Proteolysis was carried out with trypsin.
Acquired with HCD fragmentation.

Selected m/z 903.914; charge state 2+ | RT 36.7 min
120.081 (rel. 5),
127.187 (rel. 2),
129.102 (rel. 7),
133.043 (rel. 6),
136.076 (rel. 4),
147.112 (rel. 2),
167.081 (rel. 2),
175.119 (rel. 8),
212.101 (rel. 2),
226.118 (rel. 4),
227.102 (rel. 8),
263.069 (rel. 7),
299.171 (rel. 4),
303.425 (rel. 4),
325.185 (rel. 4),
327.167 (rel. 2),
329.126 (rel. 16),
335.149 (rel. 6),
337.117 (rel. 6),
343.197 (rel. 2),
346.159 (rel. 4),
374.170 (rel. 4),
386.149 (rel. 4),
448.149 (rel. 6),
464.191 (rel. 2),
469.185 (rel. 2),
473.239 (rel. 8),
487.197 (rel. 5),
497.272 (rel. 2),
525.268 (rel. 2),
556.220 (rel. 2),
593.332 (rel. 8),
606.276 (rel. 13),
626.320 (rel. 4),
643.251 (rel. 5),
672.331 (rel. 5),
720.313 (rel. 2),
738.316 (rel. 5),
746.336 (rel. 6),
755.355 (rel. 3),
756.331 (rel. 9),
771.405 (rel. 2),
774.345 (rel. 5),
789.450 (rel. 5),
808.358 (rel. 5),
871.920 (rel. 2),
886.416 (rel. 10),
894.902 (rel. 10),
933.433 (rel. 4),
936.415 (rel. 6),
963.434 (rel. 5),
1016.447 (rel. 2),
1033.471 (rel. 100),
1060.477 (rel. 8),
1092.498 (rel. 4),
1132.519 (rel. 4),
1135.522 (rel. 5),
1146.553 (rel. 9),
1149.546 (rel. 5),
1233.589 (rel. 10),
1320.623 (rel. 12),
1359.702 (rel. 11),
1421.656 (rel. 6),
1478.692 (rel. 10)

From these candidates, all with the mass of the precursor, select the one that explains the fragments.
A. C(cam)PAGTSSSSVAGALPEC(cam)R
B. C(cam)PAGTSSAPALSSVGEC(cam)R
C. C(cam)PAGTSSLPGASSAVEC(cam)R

Candidate C: C(cam)PAGTSSLPGASSAVEC(cam)R. b and y ion matches: 11 for A, 11 for B and 15 for C.

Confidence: near certain
Interpreted peaks:
1033.47,y10
329.13,b3
1320.62,y13
894.90,precursor-H2O++
1233.59,y12
1478.69,y15
756.33,b8-H2O
1146.55,y11
175.12,y1
335.15,y2
936.42,y9
133.04,a1
1421.66,y14
774.35,b8
643.25,b7-H2O
808.36,y7
487.20,b5
386.15,b4
226.12,int(PAG)
556.22,b6-H2O
469.19,b5-H2O
327.17,int(PAGT)
464.19,y3
1016.45,y10-NH3